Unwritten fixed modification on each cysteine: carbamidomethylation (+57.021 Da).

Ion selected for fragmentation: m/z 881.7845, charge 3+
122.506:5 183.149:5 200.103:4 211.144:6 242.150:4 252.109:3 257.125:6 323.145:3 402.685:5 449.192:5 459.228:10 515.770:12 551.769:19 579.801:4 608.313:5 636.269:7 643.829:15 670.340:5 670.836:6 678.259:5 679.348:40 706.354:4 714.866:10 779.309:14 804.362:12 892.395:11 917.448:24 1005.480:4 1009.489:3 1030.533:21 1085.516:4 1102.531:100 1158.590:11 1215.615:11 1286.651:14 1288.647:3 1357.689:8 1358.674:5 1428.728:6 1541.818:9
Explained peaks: 449.192 y3+, 678.259 y5+, 779.309 y6+, 892.395 y7+, 1005.480 y8+, 1102.531 y9+, 551.769 y9++, 1215.615 y10+, 608.313 y10++, 252.109 b2+, 323.145 b3+, 636.269 b6+, 804.362 b8+, 402.685 b8++, 917.448 b9+, 459.228 b9++, 1030.533 b10+, 515.770 b10++, 1158.590 b11+, 579.801 b11++, 1286.651 b12+, 643.829 b12++, 1357.689 b13+, 679.348 b13++, 1428.728 b14+, 714.866 b14++, 1541.818 b15+, 670.340 b13-H2O++, 670.836 b13-NH3++, 706.354 b14-NH3++, 183.149 internal-LP-CO, 200.103 internal-QA, 211.144 internal-LP, 242.150 internal-LQ, 257.125 internal-QQ
What it could be:
* HNAPDTPALLQQAALPLLTNDNCR (99%)
Mods: only the fixed ones | Calculated mass: 2642.3235 Da | Error: +3.1 ppm | Bond coverage: 16 of 23 | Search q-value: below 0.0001

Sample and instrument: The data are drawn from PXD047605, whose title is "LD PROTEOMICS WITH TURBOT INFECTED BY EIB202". The origin of the sample is Scophthalmus maximus. Conditions of this sample: material: liver lipid droplets; time: 48 hours post-injection; treatment: PBS injection (control). The proteins had been digested by trypsin. These are HCD spectra acquired on Q Exactive HF.